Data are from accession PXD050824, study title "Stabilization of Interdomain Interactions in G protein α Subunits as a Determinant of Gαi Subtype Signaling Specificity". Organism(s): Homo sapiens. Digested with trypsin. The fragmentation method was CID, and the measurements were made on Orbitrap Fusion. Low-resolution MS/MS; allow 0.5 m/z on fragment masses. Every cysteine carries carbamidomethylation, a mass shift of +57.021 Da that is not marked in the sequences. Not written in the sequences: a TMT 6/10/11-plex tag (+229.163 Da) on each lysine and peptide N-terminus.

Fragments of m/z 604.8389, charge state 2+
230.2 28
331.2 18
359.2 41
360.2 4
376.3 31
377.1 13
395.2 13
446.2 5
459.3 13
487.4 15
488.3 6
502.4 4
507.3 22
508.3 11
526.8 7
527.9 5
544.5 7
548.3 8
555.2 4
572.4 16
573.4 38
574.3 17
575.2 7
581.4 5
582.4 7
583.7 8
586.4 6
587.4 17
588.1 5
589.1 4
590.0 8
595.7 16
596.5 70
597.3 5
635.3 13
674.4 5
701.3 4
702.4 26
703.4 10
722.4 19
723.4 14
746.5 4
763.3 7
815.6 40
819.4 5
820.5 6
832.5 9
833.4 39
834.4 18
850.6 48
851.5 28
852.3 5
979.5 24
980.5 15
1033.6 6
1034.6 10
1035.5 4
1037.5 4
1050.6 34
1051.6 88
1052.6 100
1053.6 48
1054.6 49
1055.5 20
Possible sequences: {"AGESQMK": 0.95}
Mods: only the fixed ones
Calculated mass: 1207.6637 Da
Cleavages seen: 5 of 6
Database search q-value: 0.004
From protein: Arf-GAP with SH3 domain, ANK repeat and PH domain-containing protein 3 (ASAP3, Q8TDY4)
Taxon: Homo sapiens
Residues the ladder does not order: A1-G2
Interpreted peaks:
  359.2 y1-NH3
  360.2 y1-NH3 M+1
  376.3 y1
  459.3 a3
  487.4 b3
  488.3 b3 M+1
  507.3 y2
  595.7 prec-H2O^2
  635.3 y3
  674.4 a5
  702.4 b5
  703.4 b5 M+1
  722.4 y4
  833.4 b6
  851.5 y5
  852.3 y5 M+1